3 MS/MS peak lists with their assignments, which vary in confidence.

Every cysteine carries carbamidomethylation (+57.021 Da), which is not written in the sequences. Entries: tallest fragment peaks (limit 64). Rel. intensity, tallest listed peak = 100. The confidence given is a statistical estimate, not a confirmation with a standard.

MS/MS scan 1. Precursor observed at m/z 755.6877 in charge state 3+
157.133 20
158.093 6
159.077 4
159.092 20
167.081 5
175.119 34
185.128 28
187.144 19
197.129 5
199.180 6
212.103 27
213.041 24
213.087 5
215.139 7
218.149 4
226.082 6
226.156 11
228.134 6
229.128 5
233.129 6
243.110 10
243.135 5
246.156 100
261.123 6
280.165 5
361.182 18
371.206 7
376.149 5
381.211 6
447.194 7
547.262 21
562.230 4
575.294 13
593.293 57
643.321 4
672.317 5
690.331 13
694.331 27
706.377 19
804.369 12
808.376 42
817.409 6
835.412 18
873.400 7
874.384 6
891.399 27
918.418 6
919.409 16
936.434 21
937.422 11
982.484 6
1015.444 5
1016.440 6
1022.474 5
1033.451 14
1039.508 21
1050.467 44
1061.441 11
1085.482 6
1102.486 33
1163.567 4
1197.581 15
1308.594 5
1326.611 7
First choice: KPYWN(deam)NSPNINQNFWDAR 80%; or KPYWNN(deam)SPNINQNFWDAR 15%
Positional isomers that this scan does not fully resolve.
Precursor neutral mass: 2264.041 Da
What each peak is under the best match:
  175.119 y1
  246.156 y2
  361.182 y3
  547.262 y4
  694.331 y5
  808.376 y6
  936.434 y7
  1050.467 y8
  1163.567 y9
  226.156 b2
  575.294 b4
  690.331 b5
  804.369 b6
  891.399 b7
  1102.486 b9
  158.093 y1-NH3
  229.128 y2-NH3
  918.418 y7-H2O
  919.409 y7-NH3
  1033.451 y8-NH3
  371.206 b3-H2O
  672.317 b5-H2O
  873.400 b7-H2O
  874.384 b7-NH3
  1085.482 b9-NH3
  1197.581 b10-H2O
  212.103 PN internal
  228.134 NI internal
  233.129 PY-CO internal
  243.110 NQ internal
  261.123 PY internal
  562.230 PYWN(deam) internal
  159.092 imm(W)

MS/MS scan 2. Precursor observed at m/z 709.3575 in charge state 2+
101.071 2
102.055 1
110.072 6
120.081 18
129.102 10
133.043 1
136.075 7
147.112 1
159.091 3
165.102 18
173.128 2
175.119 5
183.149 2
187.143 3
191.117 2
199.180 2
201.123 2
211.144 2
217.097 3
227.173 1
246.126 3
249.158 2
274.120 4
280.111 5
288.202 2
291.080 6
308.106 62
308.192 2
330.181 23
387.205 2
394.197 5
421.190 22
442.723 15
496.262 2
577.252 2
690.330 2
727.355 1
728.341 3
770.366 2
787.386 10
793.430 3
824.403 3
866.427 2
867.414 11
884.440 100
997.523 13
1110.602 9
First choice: FCLIPPLCQNR 75%
Precursor neutral mass: 1416.700 Da
What each peak is:
  175.119 y1
  577.252 y4
  690.330 y5
  787.386 y6
  394.197 y6++
  884.440 y7
  442.723 y7++
  997.523 y8
  1110.602 y9
  308.106 b2
  421.190 b3
  770.366 y6-NH3
  867.414 y7-NH3
  280.111 a2
  183.149 IP-CO internal
  199.180 LI-CO internal
  211.144 IP internal
  227.173 LI internal
  246.126 CL-CO internal
  274.120 CL internal
  387.205 CLI internal
  101.071 imm(Q)
  120.081 imm(F)
  133.043 imm(C(cam))

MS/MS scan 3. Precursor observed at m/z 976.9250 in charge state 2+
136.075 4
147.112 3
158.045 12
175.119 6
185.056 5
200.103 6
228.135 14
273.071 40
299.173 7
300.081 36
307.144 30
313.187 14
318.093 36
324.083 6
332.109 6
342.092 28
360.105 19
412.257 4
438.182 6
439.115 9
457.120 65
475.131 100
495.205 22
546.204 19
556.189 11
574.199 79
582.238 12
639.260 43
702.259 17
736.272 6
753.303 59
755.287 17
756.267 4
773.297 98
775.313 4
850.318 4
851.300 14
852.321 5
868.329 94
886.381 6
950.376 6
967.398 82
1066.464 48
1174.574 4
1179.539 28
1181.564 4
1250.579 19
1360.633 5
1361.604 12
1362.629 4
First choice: DDSDFPPIVVDNGSGMCK 75%
Precursor neutral mass: 1951.835 Da
What each peak is:
  147.112 y1
  307.144 y2
  438.182 y3
  495.205 y4
  582.238 y5
  639.260 y6
  753.303 y7
  868.329 y8
  967.398 y9
  1066.464 y10
  1179.539 y11
  318.093 b3
  736.272 y7-NH3
  850.318 y8-H2O
  851.300 y8-NH3
  950.376 y9-NH3
  300.081 b3-H2O

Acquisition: The specimen is from Dreissena polymorpha. Proteins were digested with trypsin. The instrument was Q Exactive HF.